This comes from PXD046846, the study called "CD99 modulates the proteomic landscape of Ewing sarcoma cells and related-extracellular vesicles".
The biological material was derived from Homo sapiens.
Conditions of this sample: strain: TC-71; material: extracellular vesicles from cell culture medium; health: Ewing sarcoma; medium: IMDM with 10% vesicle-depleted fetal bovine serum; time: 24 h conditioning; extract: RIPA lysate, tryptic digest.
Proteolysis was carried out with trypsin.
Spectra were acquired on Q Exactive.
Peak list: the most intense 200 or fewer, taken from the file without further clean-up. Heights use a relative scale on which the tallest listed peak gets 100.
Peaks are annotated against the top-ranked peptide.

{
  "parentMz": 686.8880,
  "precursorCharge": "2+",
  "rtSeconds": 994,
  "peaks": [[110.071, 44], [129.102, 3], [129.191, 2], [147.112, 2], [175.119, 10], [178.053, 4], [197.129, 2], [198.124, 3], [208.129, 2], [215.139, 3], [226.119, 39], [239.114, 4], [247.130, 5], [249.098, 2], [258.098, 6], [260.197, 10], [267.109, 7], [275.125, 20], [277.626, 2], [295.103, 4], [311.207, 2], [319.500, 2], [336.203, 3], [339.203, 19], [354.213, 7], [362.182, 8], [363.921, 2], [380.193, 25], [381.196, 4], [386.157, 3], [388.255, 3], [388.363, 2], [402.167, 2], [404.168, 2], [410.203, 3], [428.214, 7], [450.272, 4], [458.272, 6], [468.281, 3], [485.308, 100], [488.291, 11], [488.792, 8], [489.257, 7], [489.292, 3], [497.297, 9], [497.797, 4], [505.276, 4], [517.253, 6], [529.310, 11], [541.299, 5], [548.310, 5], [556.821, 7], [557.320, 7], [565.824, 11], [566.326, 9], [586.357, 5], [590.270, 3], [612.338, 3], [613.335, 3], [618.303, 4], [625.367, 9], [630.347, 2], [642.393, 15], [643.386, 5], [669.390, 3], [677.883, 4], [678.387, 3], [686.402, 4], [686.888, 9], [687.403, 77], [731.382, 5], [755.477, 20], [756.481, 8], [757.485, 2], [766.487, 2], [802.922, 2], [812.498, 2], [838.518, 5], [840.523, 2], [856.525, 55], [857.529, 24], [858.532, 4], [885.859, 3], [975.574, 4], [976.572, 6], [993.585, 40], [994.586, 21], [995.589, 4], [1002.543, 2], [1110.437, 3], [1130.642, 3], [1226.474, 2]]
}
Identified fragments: 175.119 -> y1+ +R, 458.272 -> y4+ +SPV, 529.310 -> y5+ +A, 642.393 -> y6+ +L, 755.477 -> y7+ +L, 856.525 -> y8+ +T, 993.585 -> y9+ +H, 497.297 -> y9++, 1130.642 -> y10+ +H, 565.824 -> y10++, 630.347 -> y11++ +Q[Deamidated], 380.193 -> b3+ +IQ[Deamidated]H, 517.253 -> b4+ +H, 618.303 -> b5+ +T, 731.382 -> b6+ +L, 1002.543 -> b9+ +LAS, 354.213 -> y3-NH3+, 625.367 -> y6-NH3+, 838.518 -> y8-H2O+, 975.574 -> y9-H2O+, 488.291 -> y9-H2O++, 556.821 -> y10-H2O++, 362.182 -> b3-H2O+, 541.299 -> b10-H2O++, 215.139 -> a2+, 489.257 -> a4+, 677.883 -> prec-H2O++, 686.888 -> prec++, 197.129 -> int(PV), 239.114 -> int(HT), 247.130 -> int(HH-CO), 267.109 -> int(Q[Deamidated]H), 275.125 -> int(HH), 404.168 -> int(Q[Deamidated]HH), 110.071 -> Imm-H, 381.196 -> b3+ M+1, 488.792 -> y9-H2O++ M+1, 489.292 -> y9-H2O++ M+2, 497.797 -> y9++ M+1, 557.320 -> y10-H2O++ M+1, 566.326 -> y10++ M+1, 678.387 -> prec-H2O++ M+1, 756.481 -> y7+ M+1, 757.485 -> y7+ M+2, 857.529 -> y8+ M+1, 858.532 -> y8+ M+2, 994.586 -> y9+ M+1, 995.589 -> y9+ M+2
Proposed peptides:
* IQ[Deamidated]HHTLLASPVR (secure, 99%)
Monoisotopic mass: 1371.7623 Da | Error: -0.6 ppm | Intensity explained: 57% | Protein match: Alpha-2-macroglobulin (A2M, Q7SIH1) | Protein positions: 699-710 | Protein's organism: Bos taurus